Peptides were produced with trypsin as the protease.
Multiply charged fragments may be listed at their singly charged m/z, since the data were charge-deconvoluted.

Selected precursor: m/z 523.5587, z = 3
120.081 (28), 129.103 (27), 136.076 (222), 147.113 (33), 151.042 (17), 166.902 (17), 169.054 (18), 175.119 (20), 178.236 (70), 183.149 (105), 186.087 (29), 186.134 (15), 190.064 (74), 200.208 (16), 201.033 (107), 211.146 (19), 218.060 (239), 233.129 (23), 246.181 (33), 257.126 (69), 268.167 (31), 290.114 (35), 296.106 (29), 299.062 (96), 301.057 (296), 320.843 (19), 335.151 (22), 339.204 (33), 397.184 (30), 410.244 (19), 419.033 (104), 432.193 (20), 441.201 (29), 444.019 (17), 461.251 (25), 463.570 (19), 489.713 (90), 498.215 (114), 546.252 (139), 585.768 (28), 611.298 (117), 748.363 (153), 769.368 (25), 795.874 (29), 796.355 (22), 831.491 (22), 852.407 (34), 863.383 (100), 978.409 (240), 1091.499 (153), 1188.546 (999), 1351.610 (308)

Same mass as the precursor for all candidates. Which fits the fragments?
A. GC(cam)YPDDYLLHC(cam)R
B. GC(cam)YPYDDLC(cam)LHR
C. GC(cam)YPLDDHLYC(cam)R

Answer: C

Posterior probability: 99%
Ion assignments: y1 +R (175.119) | y2 +C(cam) (335.151) | y3 +Y (498.215) | y4 +L (611.298) | y5 +H (748.363) | y6 +D (863.383) | y6++ (432.193) | y7 +D (978.409) | y7++ (489.713) | y8 +L (1091.499) | y8++ (546.252) | y9 +P (1188.546) | y10 +Y (1351.610) | b2 +GC(cam) (218.060) | y9-H2O++ (585.768) | a2 (190.064) | PL-CO internal (183.149) | PL internal (211.146) | PLDD internal (441.201) | Y immonium (136.076)